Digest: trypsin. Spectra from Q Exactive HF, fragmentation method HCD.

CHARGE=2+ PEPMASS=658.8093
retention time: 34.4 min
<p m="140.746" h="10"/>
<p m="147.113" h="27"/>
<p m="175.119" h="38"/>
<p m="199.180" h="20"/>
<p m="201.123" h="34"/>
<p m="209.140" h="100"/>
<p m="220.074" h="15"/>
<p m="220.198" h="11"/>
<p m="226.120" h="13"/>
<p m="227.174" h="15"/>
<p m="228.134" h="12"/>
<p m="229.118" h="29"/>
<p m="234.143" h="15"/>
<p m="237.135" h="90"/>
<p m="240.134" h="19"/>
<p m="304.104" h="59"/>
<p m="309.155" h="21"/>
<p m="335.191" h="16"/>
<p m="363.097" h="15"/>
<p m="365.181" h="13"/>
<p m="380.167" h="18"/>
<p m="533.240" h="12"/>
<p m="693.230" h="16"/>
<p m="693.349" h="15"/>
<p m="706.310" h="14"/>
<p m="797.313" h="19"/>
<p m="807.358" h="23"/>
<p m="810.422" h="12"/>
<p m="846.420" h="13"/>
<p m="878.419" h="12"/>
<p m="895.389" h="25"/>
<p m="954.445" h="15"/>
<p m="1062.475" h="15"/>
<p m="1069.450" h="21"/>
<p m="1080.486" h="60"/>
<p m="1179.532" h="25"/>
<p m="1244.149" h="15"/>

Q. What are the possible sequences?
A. {"HVSDWLDETSK": "99%"}

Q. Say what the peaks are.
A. y1 147.11, internal LD-CO 201.12, a2 209.14, internal LD 229.12, y2 234.14, b2 237.14, y3 335.19, b9-H2O 2+ 533.24, y7 878.42, y9-H2O 1062.48, y9 1080.49, y10 1179.53

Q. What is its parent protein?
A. Spermatid perinuclear RNA-binding protein (STRBP, Q08E27), residues 44 to 54.

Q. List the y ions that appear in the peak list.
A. y1, y2, y3, y7, y9 and y10.

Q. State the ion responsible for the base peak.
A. The peak at m/z 209.140 is the ion a2, which here means the first 2 residues (HV), charge 1+, minus CO.

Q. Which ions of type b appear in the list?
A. b2.